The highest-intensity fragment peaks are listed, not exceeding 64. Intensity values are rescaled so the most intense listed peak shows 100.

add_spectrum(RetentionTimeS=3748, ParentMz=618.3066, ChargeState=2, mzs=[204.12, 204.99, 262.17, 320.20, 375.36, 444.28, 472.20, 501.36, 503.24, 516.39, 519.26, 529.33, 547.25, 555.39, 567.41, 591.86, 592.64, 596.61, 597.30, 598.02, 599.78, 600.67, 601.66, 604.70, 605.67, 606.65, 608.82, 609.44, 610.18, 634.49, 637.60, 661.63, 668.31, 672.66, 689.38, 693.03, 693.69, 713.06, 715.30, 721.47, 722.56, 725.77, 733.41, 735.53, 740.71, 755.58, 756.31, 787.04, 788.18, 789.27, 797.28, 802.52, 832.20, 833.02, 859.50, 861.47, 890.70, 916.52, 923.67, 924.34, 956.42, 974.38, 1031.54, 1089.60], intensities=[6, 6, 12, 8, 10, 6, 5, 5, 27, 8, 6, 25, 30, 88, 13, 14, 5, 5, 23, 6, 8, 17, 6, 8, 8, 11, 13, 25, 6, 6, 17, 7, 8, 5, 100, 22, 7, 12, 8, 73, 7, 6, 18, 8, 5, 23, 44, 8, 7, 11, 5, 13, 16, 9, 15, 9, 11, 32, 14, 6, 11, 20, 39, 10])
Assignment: GFDGGIWQIDK
Assignment confidence: confident
Mods: none
Formula: C57H82N14O17
Measured neutral mass: 1234.599 Da
Residues whose order the peaks leave open: G1-F2
Fragment ions:
262.17: y2 +DK
375.36: y3 +I
503.24: y4 +Q
689.38: y5 +W
802.52: y6 +I
859.50: y7 +G
916.52: y8 +G
1031.54: y9 +D
516.39: y9^2
204.99: b2 +GF
320.20: b3 +D
547.25: b6 +GGI
733.41: b7 +W
861.47: b8 +Q
974.38: b9 +I
1089.60: b10 +D
529.33: b6-H2O
715.30: b7-H2O
956.42: b9-H2O
519.26: a6
609.44: precursor-H2O^2

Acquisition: The sample was obtained from Magallana gigas. Enzyme used for proteolysis: trypsin. Fragmentation | CID. Low-resolution MS/MS; allow 0.5 m/z on fragment masses.